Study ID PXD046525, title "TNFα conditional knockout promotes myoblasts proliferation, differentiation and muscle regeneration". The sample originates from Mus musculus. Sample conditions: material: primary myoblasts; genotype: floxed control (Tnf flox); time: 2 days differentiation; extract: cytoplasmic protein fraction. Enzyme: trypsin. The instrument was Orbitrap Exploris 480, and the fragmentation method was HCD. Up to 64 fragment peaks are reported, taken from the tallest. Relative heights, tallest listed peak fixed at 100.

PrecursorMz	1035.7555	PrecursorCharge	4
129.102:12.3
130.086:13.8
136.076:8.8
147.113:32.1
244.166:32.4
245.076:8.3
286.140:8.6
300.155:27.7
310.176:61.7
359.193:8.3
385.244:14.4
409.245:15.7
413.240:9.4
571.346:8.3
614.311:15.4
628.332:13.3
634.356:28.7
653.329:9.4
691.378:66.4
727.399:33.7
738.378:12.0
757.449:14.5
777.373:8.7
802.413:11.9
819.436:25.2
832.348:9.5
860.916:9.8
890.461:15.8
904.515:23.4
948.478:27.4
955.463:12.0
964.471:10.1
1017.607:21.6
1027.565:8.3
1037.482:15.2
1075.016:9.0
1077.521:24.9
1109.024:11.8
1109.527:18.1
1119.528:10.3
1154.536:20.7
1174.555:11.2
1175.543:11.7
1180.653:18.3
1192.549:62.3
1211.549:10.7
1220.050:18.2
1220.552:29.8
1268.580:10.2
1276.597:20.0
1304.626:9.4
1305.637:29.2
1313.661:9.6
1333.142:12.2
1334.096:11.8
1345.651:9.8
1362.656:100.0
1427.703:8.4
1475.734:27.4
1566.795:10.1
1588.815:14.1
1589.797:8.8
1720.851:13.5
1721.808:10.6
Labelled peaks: 147.113 y1; 310.176 y2; 409.245 y3; 634.356 y5; 691.378 y6; 819.436 y7; 948.478 y8; 1077.521 y9; 1192.549 y10; 1305.637 y11; 1362.656 y12; 1475.734 y13; 738.378 y13++; 1588.815 y14; 300.155 b3; 413.240 b4; 628.332 b6; 727.399 b7; 890.461 b8; 860.916 b15++; 1154.536 b20++; 1220.050 b21++; 1276.597 b22++; 1333.142 b23++; 129.102 y1-H2O; 130.086 y1-NH3; 802.413 y7-NH3; 385.244 a4; 245.076 int(DE); 286.140 int(GID); 136.076 immonium Y; 1220.552 b21++ 13C
Possible peptides:
#1 IADISQVYTQNAEMRPLGC(+57.02)C(+57.02)MILIGIDEEQGPQVYK, high
PTMs: carbamidomethylation on C19 and carbamidomethylation on C20
Error: +2.2 ppm
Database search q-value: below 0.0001
From protein: Proteasome subunit alpha type-6 (Psma6, Q9QUM9)
Protein's organism: Mus musculus
Observed mass: 4138.993 Da